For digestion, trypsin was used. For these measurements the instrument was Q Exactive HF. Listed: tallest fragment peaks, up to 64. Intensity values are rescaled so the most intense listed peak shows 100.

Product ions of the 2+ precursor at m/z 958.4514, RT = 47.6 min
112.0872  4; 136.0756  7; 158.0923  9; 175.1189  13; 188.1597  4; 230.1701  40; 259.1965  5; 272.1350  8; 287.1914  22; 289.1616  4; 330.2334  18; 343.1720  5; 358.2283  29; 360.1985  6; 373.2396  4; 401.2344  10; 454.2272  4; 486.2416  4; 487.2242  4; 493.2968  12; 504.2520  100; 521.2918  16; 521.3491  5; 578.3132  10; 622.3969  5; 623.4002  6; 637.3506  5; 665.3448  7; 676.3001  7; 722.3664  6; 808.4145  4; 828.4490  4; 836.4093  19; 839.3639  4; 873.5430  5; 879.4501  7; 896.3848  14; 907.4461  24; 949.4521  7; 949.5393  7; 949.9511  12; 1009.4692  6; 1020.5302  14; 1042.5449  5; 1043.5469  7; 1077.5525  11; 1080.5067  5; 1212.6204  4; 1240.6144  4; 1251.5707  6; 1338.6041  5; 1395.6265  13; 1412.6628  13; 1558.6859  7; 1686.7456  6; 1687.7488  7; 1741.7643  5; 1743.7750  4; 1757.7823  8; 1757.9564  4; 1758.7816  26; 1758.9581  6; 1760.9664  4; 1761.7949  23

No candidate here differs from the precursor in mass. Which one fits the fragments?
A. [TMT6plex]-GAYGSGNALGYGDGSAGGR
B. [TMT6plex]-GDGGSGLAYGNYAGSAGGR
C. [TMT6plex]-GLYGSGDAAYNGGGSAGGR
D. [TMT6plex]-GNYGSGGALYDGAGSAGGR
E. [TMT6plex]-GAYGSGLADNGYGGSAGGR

It's A: [TMT6plex]-GAYGSGNALGYGDGSAGGR. Tally of matched b and y ions: 25 for A, 7 for B, 8 for C, 8 for D and 16 for E.

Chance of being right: 99%
Fragment annotation:
y1	175.12
y3	289.16
y4	360.20
y6	504.25
y8	676.30
y9	839.36
y10	896.38
y11	1009.47
y12	1080.51
y14	1251.57
y15	1338.60
y16	1395.63
y17	1558.69
b1	287.19
b2	358.23
b3	521.29
b4	578.31
b5	665.34
b6	722.37
b7	836.41
b8	907.45
b9	1020.53
b10	1077.55
b11	1240.61
b13	1412.66
y1-NH3	158.09
y3-NH3	272.14
y4-NH3	343.17
y6-H2O	486.24
y6-NH3	487.22
a1	259.20
a2	330.23
a3	493.30
a5	637.35
a7	808.41
a8	879.45
a11	1212.62
precursor-H2O++	949.45
precursor-NH3++	949.95
immonium R-NH3	112.09
immonium Y	136.08
intact tag	230.17